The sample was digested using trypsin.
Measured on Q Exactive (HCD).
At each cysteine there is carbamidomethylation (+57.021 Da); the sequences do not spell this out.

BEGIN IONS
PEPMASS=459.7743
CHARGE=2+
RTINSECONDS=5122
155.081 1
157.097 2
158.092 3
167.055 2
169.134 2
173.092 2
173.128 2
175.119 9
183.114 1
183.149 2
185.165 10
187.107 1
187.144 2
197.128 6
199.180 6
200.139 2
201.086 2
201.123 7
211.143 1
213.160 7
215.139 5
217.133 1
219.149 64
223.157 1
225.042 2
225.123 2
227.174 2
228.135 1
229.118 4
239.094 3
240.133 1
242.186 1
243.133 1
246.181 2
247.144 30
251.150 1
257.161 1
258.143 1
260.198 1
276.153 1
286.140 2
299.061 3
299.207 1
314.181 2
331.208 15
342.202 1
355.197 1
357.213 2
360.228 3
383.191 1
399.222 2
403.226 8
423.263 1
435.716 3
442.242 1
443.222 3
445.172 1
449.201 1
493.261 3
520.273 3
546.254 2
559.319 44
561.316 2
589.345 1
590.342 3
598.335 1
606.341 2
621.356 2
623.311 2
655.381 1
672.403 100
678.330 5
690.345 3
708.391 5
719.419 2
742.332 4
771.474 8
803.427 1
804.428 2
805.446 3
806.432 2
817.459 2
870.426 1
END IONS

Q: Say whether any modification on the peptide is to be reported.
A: No, nothing to report.

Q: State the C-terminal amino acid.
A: R (arginine).

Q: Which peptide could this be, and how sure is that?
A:
- FVIVEGVR (near certain, 98%)

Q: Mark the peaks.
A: 157.097 GV internal, 158.092 y1-NH3, 175.119 y1, 185.165 VI-CO internal, 201.123 VE-CO internal, 213.160 VI internal, 219.149 a2, 229.118 VE internal, 247.144 b2, 257.161 y2-NH3, 286.140 VEG internal, 314.181 y3-NH3, 331.208 y3, 342.202 IVE internal, 360.228 b3, 399.222 IVEG internal, 442.242 y4-H2O, 443.222 y4-NH3, 559.319 y5, 655.381 y6-NH3, 672.403 y6, 771.474 y7

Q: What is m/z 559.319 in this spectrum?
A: That peak, m/z 559.319, is y5: the last 5 residues (VEGVR), charge 1+.

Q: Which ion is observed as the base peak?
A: Peak m/z 672.403 -> y6: the last 6 residues (IVEGVR), charge 1+.

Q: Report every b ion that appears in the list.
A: b2 and b3.